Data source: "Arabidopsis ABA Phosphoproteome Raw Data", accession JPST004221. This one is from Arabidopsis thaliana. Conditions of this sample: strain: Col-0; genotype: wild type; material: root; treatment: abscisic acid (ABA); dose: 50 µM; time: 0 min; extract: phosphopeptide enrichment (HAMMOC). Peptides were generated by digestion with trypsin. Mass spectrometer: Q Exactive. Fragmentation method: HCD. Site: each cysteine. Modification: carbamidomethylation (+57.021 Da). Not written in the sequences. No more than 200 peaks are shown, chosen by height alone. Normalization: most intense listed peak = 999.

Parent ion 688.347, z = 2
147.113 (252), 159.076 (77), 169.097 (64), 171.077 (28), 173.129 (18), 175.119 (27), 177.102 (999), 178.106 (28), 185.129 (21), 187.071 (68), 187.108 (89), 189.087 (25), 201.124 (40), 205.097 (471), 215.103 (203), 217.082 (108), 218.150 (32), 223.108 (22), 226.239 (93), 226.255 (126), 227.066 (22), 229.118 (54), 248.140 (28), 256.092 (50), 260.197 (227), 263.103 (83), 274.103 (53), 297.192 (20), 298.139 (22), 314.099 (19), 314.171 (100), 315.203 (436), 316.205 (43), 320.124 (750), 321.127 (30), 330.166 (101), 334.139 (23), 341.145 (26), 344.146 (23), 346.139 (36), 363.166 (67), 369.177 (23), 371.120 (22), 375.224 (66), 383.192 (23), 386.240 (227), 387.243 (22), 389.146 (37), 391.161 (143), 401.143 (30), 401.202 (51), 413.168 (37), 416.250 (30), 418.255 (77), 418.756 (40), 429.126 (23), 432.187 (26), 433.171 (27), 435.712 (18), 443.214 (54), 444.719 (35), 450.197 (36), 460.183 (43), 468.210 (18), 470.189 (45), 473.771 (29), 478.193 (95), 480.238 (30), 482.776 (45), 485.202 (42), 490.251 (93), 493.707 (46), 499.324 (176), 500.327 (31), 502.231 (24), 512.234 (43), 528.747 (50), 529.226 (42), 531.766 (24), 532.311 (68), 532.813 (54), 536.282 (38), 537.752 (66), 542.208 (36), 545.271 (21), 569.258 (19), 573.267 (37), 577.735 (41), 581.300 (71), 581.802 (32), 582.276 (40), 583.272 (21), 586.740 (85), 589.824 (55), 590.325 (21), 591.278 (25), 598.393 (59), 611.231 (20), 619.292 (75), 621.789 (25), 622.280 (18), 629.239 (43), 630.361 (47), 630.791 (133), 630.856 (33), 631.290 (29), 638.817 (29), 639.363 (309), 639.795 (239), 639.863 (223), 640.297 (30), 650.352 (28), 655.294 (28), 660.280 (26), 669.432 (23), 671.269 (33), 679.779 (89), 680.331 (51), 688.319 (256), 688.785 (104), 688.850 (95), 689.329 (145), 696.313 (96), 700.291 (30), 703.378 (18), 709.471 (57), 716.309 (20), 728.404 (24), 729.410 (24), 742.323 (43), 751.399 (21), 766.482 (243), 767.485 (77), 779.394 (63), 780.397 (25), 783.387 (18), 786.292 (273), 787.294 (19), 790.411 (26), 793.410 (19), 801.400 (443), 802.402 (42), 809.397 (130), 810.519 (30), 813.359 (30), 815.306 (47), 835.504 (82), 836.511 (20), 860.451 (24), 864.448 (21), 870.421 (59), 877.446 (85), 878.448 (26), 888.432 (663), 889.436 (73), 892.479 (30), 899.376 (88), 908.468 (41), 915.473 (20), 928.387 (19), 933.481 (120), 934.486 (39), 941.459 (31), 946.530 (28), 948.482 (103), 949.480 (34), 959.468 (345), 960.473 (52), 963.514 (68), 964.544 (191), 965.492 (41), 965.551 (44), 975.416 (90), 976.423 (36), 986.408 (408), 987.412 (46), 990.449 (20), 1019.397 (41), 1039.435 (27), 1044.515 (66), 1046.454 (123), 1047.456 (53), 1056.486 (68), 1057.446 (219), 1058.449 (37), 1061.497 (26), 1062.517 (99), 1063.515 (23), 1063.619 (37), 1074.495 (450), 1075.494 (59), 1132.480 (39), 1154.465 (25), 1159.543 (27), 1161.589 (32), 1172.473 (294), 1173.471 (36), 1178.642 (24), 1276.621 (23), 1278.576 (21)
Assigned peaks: 147.113 = y_1, 218.150 = y_2, 315.203 = y_3, 386.240 = y_4, 499.324 = y_5, 598.393 = y_6, 669.432 = y_7, 766.482 = y_8, 933.481 = y_9, 1062.517 = y_10, 531.766 = y_10++, 1161.589 = y_11, 581.300 = y_11++, 1276.621 = y_12, 638.817 = y_12++, 215.103 = b_2, 314.171 = b_3, 443.214 = b_4, 990.449 = b_9, 1061.497 = b_10, 201.124 = y_2-NH3, 297.192 = y_3-H2O, 835.504 = y_9-H3PO4, 915.473 = y_9-H2O, 418.255 = y_9-H3PO4++, 964.544 = y_10-H3PO4, 1044.515 = y_10-H2O, 482.776 = y_10-H3PO4++, 1063.619 = y_11-H3PO4, 532.311 = y_11-H3PO4++, 1178.642 = y_12-H3PO4, 589.824 = y_12-H3PO4++, 512.234 = b_5-H3PO4, 680.331 = b_7-H3PO4, 779.394 = b_8-H3PO4, 892.479 = b_9-H3PO4, 963.514 = b_10-H3PO4, 187.108 = a_2, 639.363 = p-H3PO4++, 344.146 = internal-DVE, 316.205 = y_3 M+1, 387.243 = y_4 M+1, 418.756 = y_9-H3PO4++ M+1, 500.327 = y_5 M+1, 532.813 = y_11-H3PO4++ M+1, 581.802 = y_11++ M+1, 590.325 = y_12-H3PO4++ M+1, 639.863 = p-H3PO4++ M+1, 767.485 = y_8 M+1, 780.397 = b_8-H3PO4 M+1, 836.511 = y_9-H3PO4 M+1, 934.486 = y_9 M+1, 965.551 = y_10-H3PO4 M+1, 1063.515 = y_10 M+1
Candidate: VDVES[Phospho]PAVLAPAK (99%)
Mods: phosphorylation on S5; Theoretical neutral mass: 1374.6796 Da; Explained intensity: 26%; Backbone bonds with an ion: 12 of 12; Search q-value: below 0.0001; From protein: Remorin (DBP, O80837); Precursor neutral mass: 1374.679 Da; Order taken from the database: none